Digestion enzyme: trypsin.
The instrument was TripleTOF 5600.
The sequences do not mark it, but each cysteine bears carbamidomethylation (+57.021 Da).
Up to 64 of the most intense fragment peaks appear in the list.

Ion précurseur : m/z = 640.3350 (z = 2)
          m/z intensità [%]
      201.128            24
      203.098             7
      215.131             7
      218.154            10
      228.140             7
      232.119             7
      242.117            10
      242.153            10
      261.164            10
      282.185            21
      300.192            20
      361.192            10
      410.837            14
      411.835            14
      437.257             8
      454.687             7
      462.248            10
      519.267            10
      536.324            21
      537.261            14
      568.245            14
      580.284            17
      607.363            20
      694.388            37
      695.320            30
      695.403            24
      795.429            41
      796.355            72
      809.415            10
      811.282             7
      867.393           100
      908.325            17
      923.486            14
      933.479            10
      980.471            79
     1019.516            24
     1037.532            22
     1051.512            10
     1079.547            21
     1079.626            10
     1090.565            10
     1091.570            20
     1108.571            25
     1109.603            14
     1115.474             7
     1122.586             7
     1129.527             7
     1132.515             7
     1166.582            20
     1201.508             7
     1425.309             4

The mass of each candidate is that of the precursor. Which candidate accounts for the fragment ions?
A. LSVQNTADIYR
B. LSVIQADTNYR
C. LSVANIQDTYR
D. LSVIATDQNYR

Choose D, LSVIATDQNYR.

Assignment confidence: very strong
Assigned peaks: 282.19 b3-H2O | 300.19 b3 | 580.28 y4 | 695.32 y5 | 796.36 y6 | 867.39 y7 | 980.47 y8 | 1079.55 y9 | 1166.58 y10